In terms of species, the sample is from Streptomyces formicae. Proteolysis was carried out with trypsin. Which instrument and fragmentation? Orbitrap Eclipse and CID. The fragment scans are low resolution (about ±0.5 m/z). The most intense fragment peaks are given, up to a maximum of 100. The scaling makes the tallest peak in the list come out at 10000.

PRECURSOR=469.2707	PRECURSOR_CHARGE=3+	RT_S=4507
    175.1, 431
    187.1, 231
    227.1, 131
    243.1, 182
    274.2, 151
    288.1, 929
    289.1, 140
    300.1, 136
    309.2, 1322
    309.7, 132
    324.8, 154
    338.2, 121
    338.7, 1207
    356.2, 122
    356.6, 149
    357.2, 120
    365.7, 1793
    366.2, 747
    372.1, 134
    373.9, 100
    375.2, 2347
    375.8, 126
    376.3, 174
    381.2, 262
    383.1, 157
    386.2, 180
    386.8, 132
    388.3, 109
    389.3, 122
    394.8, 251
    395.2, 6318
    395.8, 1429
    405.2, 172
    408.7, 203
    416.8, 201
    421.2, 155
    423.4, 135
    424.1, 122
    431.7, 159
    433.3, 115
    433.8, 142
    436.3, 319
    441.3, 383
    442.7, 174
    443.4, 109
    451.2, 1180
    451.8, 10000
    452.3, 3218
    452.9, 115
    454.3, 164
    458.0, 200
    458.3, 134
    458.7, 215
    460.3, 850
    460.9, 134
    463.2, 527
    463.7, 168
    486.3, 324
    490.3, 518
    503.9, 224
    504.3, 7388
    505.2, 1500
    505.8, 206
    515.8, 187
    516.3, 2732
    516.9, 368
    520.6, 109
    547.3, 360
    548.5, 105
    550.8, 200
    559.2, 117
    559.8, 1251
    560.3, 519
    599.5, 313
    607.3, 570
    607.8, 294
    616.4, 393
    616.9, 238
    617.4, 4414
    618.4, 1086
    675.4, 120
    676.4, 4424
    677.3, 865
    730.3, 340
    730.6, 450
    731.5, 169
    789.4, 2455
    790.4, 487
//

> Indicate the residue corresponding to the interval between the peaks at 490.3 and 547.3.
A difference of 57.0 is observed; it matches glycine (G), residue mass 57.0.

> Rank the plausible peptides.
{"[TMTpro]-GGAGELLESIR": "very strong"}

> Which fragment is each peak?
175.1: y1 | 288.1: y2 | 309.2: y5++ | 338.7: b5++ | 365.7: y6++ | 375.2: y3 | 395.2: b6++ | 451.8: b7++ | 458.7: y8++ | 486.3: y4-H2O | 490.3: b3 | 504.3: y4 | 505.2: y4 M+1 | 516.3: b8++ | 547.3: b4 | 548.5: b4 M+1 | 559.8: b9++ | 607.3: b10-H2O++ | 616.4: b10++ | 617.4: y5 | 618.4: y5 M+1 | 676.4: b5 | 677.3: b5 M+1 | 789.4: b6 | 790.4: b6 M+1

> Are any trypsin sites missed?
Count: 0.

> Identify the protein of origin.
Phenylalanine--tRNA ligase beta subunit (pheT, A0A291Q3X9), residues 770 to 780.

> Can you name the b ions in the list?
b3, b4, b5, b6, b7, b8, b9 and b10.